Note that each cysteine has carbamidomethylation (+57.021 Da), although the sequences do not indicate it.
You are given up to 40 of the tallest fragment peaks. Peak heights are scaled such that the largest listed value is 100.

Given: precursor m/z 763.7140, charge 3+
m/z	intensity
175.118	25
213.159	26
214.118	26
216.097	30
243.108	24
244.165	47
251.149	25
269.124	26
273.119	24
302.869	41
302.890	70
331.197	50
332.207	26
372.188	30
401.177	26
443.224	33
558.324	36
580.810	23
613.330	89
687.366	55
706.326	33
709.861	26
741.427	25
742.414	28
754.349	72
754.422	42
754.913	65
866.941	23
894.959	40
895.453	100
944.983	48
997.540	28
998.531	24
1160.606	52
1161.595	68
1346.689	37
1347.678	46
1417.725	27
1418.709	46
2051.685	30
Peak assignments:
244.165 → y2 +PK
331.197 → y3 +S
613.330 → y6 +PGQ
741.427 → y7 +K
998.531 → y9 +Q(+0.98)Q
1161.595 → y10 +Y
1347.678 → y11 +W
1418.709 → y12 +A
709.861 → y12 2+
866.941 → y15 2+ +TNV
895.453 → y16 2+ +G
944.983 → y17 2+ +V
401.177 → b4
269.124 → b3-H2O
754.349 → b8-H2O
214.118 → NV internal
216.097 → SQ internal
243.108 → QN internal
273.119 → GTN internal
372.188 → NVGT internal
Top candidate: ASQNVGTNVAWYQ(+0.98)QKPGQSPK
Estimated confidence: low, 45%
Other candidates: ASQNVGTNVAWYQQ(+0.98)KPGQSPK (very low, 35%); ASQNVGTN(+0.98)VAWYQQKPGQSPK (very low, 5%)
Same sequence; the site is what is uncertain.

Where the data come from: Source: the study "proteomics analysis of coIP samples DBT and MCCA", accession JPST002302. Organism of origin: Mus musculus. The protein sample was treated with trypsin for digestion. The instrument was Q Exactive, and the fragmentation method was HCD.